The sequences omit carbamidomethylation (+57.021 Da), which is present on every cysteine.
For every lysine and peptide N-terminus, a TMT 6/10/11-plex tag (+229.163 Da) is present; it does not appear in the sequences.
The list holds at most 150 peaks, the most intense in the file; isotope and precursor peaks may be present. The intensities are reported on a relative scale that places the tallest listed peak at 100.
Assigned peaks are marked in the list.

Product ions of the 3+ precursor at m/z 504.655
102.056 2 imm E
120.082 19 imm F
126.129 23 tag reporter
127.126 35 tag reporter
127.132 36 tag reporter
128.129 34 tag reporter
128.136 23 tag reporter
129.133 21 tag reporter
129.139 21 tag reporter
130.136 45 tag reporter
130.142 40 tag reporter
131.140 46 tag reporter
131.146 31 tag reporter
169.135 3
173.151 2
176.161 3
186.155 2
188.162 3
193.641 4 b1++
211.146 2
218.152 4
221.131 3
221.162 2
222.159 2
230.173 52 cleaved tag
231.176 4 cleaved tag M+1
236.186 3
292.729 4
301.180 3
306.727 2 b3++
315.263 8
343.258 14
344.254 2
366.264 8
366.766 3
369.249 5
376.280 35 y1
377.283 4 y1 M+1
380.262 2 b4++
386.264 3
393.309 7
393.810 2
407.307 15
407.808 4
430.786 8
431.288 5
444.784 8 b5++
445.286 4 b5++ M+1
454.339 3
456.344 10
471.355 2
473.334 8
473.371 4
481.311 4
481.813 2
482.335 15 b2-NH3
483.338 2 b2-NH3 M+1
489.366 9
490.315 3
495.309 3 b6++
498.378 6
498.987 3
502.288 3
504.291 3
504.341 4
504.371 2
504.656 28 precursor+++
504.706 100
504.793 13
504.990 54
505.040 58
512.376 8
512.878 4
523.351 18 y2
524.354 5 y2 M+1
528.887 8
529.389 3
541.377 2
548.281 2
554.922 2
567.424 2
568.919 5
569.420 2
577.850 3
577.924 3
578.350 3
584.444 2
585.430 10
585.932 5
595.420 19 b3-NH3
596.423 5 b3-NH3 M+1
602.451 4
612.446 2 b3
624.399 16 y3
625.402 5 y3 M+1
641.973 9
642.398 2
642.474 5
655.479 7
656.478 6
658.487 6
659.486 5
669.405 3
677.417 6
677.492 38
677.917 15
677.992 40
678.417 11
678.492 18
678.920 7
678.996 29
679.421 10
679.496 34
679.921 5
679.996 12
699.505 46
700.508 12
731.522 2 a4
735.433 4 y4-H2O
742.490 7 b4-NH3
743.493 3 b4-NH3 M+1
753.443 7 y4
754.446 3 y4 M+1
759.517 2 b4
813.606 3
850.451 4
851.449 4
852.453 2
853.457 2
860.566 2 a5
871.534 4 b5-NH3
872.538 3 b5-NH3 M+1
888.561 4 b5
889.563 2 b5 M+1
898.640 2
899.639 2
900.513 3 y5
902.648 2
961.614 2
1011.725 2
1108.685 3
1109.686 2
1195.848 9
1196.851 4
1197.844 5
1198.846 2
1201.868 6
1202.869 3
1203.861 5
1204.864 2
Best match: RLLFETFK
Probability correct: 0.99
Chemical formula: C67[13C]8H120N14[15N]2O16; Calculated mass: 1510.9277 Da; Intensity explained: 43%; Bond coverage: 6 of 7; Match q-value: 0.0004; Protein: Stage 0 sporulation protein A homolog (Dhaf_4841, B8FZ84); Precursor neutral mass: 1510.943 Da

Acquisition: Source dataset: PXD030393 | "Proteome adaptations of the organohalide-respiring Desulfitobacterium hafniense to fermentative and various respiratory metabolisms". Sampled organism(s): Desulfitobacterium hafniense DCB-2. For digestion, trypsin was used. Measured on Orbitrap Fusion Lumos (HCD).